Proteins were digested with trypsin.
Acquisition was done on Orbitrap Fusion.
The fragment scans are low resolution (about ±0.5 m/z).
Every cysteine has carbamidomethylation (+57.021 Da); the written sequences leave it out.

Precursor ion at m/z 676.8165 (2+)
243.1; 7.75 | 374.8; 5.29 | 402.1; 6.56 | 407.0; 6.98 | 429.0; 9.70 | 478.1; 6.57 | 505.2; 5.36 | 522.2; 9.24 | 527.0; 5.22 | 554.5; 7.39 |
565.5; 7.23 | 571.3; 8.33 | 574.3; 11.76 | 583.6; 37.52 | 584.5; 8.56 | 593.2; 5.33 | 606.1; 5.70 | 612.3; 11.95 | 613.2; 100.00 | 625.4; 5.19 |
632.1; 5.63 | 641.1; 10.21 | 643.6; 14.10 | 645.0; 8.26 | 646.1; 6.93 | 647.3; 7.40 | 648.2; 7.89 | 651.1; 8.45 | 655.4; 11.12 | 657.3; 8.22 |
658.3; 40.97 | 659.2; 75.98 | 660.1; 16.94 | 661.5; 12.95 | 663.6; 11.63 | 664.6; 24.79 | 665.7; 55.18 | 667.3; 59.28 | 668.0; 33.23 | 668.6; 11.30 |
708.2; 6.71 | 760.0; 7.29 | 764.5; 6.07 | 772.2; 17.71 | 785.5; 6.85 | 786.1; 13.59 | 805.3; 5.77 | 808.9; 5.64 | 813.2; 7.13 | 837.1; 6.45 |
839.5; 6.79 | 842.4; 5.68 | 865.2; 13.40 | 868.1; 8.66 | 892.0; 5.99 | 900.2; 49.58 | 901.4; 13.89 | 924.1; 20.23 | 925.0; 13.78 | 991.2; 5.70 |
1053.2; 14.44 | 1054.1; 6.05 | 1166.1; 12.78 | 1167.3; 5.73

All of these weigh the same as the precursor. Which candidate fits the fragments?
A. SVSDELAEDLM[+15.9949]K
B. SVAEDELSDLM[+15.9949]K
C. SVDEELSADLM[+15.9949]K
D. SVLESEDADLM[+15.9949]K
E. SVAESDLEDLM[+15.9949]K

D - SVLESEDADLM[+15.9949]K. The b and y ions that match come to 5 for A, 4 for B, 6 for C, 13 for D and 6 for E.

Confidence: secure
Ions assigned: 667.3 [p-H2O^2+]; 583.6 [y10^2+]; 924.1 [y8]; 1053.2 [y9]; 925.0 [y8 M+1]; 1166.1 [y10]; 429.0 [b4]; 522.2 [y4]; 645.0 [b6]; 760.0 [b7]; 813.2 [b8-H2O]; 407.0 [y3]; 708.2 [y6]; 837.1 [y7]; 1054.1 [y9 M+1]; 1167.3 [y10 M+1]; 593.2 [y5]; 527.0 [y9^2+]